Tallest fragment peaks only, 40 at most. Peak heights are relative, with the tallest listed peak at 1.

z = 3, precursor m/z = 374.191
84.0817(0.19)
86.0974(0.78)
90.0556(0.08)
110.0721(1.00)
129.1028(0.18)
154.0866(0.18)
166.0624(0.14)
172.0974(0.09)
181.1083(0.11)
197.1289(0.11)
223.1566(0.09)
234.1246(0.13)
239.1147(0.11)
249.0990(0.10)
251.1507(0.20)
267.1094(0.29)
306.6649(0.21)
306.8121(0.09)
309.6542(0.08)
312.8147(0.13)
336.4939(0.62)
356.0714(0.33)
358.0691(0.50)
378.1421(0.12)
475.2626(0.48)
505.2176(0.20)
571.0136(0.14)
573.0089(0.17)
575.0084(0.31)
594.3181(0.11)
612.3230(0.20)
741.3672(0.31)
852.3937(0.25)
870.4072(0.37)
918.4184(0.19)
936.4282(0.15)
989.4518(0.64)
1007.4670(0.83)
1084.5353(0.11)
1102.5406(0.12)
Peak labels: {"90.0556": "y1 +A", "475.2626": "y5", "612.3230": "y6 +H", "306.6649": "y6 2+", "741.3672": "y7 +E", "870.4072": "y8 +E", "1007.4670": "y9 +H", "336.4939": "y9 3+", "251.1507": "b2 +LH", "594.3181": "y6-H2O", "852.3937": "y8-H2O", "989.4518": "y9-H2O", "223.1566": "a2", "239.1147": "HE-CO internal", "249.0990": "HE-H2O internal", "267.1094": "HE internal", "86.0974": "Imm-L/I", "110.0721": "Imm-H"}
Potential peptides:
* LHEEHSRAAA (prob. 99%)
PTMs: none | Chemical formula: C46H73N17O16 | Matched intensity: 64% | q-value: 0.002 | Protein match: Collagen alpha-1(IV) chain (COL4A1, P02462) | Location: 18-27 | Taxon: Homo sapiens | Precursor neutral mass: 1119.551 Da

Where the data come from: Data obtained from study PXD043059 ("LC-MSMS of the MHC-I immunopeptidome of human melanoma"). Organism: Homo sapiens. Sample conditions: extract: MHC class I immunoprecipitated peptides. No digest: the peptides were measured without adding a protease. Instrument used: orbitrap.